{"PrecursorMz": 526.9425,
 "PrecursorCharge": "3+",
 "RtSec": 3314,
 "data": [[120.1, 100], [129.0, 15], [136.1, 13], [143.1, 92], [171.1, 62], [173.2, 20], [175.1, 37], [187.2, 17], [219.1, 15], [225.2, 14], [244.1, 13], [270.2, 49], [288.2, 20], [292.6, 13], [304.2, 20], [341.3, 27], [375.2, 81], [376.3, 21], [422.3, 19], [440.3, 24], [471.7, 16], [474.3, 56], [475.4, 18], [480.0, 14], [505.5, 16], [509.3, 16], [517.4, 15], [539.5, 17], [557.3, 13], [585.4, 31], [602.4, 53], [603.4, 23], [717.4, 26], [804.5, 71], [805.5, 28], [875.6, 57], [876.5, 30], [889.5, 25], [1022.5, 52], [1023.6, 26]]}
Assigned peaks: {"y1 +R": 175.1, "y2 +E": 304.2, "y3 +A": 375.2, "y4 +V": 474.3, "y5 +Q": 602.4, "y6 +D": 717.4, "y7 +S": 804.5, "y8 +A": 875.6, "y9 +F": 1022.5, "b2 +AV": 171.1, "b3 +V": 270.2, "b6 +STV": 557.3, "b5-18": 440.3, "a2": 143.1, "F immonium": 120.1, "y3 iso1": 376.3, "y4 iso1": 475.4, "y5 iso1": 603.4, "y7 iso1": 805.5, "y8 iso1": 876.5, "y9 iso1": 1023.6}
Candidate: AVVSTVFASDQVAER
Match probability: 0.99
Alternative assignments: none
PTMs: none
Monoisotopic mass: 1577.8049 Da
Error: +0.5 ppm
Cleavages seen: 11 of 14
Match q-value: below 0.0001
Protein: Uncharacterized protein (TGME49_235380, S8EZW4)
Protein positions: 268-282
Protein's organism: Toxoplasma gondii

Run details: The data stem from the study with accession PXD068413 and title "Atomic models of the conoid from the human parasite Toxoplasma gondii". Organism of origin: Toxoplasma gondii. Cryo-EM structures of the Toxoplasma gondii conoid complexes were determined and conoid proteins identified. Proteomics of isolated conoid preparations (gel-separated, pooled sections) supported protein identification; a single run is deposited. Peptides were generated by digestion with trypsin. Spectra from Orbitrap Eclipse. Expect fragment mass errors of up to 0.5 m/z.